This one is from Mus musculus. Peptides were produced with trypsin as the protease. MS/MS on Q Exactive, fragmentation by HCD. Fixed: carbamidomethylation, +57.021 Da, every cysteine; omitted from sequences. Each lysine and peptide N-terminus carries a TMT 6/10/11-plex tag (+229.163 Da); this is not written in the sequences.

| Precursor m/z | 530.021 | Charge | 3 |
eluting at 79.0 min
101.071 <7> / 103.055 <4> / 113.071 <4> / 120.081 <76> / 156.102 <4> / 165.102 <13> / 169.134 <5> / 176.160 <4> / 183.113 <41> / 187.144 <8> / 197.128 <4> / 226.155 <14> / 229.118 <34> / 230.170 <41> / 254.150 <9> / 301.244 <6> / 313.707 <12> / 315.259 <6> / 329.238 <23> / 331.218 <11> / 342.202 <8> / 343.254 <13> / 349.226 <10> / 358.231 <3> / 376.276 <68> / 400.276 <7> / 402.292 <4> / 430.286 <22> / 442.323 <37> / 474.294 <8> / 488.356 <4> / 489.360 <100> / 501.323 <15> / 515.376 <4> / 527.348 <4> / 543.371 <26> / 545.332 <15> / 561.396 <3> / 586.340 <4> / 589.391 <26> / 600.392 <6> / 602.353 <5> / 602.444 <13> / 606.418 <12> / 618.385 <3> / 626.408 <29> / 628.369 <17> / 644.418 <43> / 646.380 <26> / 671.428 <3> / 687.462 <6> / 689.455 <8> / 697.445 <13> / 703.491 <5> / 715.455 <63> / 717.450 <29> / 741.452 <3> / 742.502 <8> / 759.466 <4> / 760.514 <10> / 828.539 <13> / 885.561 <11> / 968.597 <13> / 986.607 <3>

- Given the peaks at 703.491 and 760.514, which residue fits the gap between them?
  Observed difference: 57.023. Matching residue: glycine (G). Residue mass: 57.021.

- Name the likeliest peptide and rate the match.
  TVLTALGTILK
Reliability: 99%
Competing matches: none

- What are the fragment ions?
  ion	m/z
y2+	489.360
y1+	376.276
b5+	715.455
b4+	644.418
cleaved tag	230.170
b4-H2O+	626.408
b3+	543.371
b2+	430.286
b8-H2O+	968.597
b6+	828.539
b5-H2O+	697.445
y3+	602.444
b1+	331.218
b7+	885.561
y5+	760.514
y5-H2O+	742.502
a5+	687.462
y4+	703.491
a2+	402.292
a3+	515.376
b8+	986.607